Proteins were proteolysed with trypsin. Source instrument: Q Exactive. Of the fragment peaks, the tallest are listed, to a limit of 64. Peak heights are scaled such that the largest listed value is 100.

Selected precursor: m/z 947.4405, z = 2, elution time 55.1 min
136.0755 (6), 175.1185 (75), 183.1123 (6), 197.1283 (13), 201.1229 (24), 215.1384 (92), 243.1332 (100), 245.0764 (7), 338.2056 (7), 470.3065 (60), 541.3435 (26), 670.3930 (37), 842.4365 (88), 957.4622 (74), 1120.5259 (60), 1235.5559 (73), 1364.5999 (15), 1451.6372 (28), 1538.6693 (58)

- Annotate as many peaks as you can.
  b2 (243.1332), a2 (215.1384), y8 (842.4365), y1 (175.1185), y9 (957.4622), y11 (1235.5559), y10 (1120.5259), y14 (1538.6693), y6 (670.3930), y13 (1451.6372), internal LS (201.1229), y12 (1364.5999), internal PV (197.1283), internal Q[+0.9840]D (245.0764), b3-H2O (338.2056), imm(Y) (136.0755), internal LS-H2O (183.1123)

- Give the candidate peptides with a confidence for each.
  ELLSSQ[+0.9840]DYDGDDAPVIR
Certainty: 99%

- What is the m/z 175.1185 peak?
  mz=175.1185; ion=y1; description=the last residue (R), charge 1+

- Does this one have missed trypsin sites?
  Missed cleavages: none.

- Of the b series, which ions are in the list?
  b2.